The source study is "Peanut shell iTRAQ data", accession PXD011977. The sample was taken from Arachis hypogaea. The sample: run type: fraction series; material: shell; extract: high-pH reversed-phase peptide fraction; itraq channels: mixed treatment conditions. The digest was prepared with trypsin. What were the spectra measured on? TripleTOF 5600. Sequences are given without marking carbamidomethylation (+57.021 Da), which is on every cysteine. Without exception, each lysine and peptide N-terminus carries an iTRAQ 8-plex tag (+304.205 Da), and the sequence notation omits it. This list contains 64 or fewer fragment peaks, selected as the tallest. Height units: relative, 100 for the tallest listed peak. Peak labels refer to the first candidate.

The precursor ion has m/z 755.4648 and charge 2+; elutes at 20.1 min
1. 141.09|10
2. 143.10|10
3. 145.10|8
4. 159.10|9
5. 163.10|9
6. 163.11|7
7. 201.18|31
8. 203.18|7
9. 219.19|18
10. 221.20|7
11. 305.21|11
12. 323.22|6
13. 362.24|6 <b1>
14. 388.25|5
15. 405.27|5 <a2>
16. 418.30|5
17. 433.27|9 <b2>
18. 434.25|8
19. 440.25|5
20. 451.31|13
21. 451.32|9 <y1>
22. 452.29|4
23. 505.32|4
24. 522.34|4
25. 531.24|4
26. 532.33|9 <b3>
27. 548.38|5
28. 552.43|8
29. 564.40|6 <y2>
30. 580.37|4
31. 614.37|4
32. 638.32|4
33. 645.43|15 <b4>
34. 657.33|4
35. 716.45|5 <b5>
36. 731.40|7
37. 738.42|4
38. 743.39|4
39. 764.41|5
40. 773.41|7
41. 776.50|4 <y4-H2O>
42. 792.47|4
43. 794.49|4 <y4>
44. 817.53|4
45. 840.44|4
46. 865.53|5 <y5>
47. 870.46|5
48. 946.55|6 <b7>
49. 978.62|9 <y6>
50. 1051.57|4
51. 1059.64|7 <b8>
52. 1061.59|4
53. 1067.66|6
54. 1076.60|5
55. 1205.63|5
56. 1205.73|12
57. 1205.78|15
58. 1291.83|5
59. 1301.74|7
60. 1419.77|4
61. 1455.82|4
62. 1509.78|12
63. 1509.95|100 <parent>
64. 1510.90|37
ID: GAVLATELK (secure, 99%)
Precursor mass error: -15.7 ppm; Bonds covered: 7 of 8; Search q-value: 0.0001; Species: Arachis hypogaea; Precursor neutral mass: 1508.915 Da; Order not fixed by the main ion series: T6-E7